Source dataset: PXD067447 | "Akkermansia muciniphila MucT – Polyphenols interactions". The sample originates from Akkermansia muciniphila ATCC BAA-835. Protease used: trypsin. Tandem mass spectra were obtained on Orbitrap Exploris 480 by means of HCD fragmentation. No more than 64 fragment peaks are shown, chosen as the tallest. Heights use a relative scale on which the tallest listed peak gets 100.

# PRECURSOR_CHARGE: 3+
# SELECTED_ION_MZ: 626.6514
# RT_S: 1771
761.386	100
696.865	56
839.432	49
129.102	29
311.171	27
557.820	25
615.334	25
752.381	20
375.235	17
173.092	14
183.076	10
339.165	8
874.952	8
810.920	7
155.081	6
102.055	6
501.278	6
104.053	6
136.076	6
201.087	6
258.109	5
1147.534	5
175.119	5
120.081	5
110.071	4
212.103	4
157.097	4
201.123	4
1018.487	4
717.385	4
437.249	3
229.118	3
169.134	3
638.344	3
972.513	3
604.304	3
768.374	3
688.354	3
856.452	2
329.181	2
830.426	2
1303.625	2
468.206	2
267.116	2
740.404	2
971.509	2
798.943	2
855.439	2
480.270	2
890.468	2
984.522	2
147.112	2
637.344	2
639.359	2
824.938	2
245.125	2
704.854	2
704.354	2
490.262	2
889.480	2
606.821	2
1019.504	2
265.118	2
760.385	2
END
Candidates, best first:
- EAGVEYDLQRINDISR (99%)
Modifications: none; Molecular formula: C79H128N24O29; Calculated mass: 1876.9279 Da; Mass error: +2.4 ppm; Bonds covered: 14 of 15; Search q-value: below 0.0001; Protein match: Dihydroxy-acid dehydratase (ilvD, B2UR52); Order not shown by the fragments: I14-S15
Marked peaks: 102.055 = a(1); 129.102 = internal-GV-CO; 136.076 = immonium Y; 157.097 = internal-GV; 173.092 = a(2); 175.119 = y(1); 183.076 = b(2)-H2O; 201.087 = b(2); 201.123 = internal-IS; 229.118 = internal-VE; 245.125 = y(2)-NH3; 258.109 = b(3); 339.165 = b(4)-H2O; 375.235 = y(3); 437.249 = y(7)(2+); 468.206 = b(5)-H2O; 490.262 = y(4); 501.278 = y(8)(2+); 557.820 = y(9)(2+); 604.304 = y(5); 606.821 = y(10)-NH3(2+); 615.334 = y(10)(2+); 688.354 = y(11)-NH3(2+); 696.865 = y(11)(2+); 717.385 = y(6); 752.381 = y(12)-H2O(2+); 761.386 = y(12)(2+); 810.920 = y(13)(2+); 830.426 = y(14)-H2O(2+); 839.432 = y(14)(2+); 874.952 = y(15)(2+); 984.522 = y(8)-NH3